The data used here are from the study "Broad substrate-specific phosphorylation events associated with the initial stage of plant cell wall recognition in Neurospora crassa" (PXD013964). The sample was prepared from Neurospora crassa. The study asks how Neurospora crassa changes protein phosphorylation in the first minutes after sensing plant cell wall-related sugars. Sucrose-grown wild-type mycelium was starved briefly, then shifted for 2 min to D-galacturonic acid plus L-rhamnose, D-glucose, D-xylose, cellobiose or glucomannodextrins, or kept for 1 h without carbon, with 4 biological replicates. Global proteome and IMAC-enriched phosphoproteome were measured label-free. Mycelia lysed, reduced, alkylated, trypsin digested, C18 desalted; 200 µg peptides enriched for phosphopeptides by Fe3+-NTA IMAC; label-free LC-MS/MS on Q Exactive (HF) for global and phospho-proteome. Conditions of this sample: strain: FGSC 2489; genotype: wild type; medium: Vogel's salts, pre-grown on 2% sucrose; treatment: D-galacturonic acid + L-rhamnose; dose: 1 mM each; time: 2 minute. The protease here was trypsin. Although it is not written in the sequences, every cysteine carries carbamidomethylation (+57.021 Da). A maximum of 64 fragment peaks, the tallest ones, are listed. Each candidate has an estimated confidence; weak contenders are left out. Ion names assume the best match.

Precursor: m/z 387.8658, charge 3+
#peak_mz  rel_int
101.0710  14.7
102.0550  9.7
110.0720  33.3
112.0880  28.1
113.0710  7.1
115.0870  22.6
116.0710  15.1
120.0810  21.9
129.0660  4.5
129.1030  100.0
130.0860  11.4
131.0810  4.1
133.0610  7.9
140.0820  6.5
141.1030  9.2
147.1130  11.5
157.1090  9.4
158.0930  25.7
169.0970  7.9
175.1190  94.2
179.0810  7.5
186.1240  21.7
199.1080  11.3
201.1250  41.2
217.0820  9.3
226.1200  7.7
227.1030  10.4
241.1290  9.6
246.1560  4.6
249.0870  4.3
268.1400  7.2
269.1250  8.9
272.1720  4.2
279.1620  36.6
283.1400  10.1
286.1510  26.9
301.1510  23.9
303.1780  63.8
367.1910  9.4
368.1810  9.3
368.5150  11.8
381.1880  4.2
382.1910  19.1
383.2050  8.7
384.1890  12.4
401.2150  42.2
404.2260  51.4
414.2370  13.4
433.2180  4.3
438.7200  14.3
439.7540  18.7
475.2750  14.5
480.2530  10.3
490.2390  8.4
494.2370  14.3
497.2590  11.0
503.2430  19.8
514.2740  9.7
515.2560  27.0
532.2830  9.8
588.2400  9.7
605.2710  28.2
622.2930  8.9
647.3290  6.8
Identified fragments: y1 = 175.1190, y3 = 401.2150, y4²⁺ = 279.1620, y7²⁺ = 438.7200, y8²⁺ = 503.2430, b2 = 286.1510, b3 = 433.2180, b4 = 490.2390, b5 = 605.2710, b6²⁺ = 381.1880, b8²⁺ = 494.2370, y1-H2O = 157.1090, y1-NH3 = 158.0930, y3-H2O = 383.2050, y3-NH3 = 384.1890, b2-H2O = 268.1400, b2-NH3 = 269.1250, b5-NH3 = 588.2400, prec-NH3³⁺ = 382.1910, imm. E = 102.0550, imm. R-NH3 = 112.0880, imm. F = 120.0810
Candidate: REFGDRPER
Est. probability: 0.99
Calculated mass: 1160.5687 Da
Share of listed intensity explained: 39%
Backbone bonds with an ion: 7 of 8
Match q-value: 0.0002
From protein: Translation initiation factor 4B (NCU00457, Q7RXY7)
Taxon: Neurospora crassa
Precursor neutral mass: 1160.576 Da
Order taken from the database: P7-E8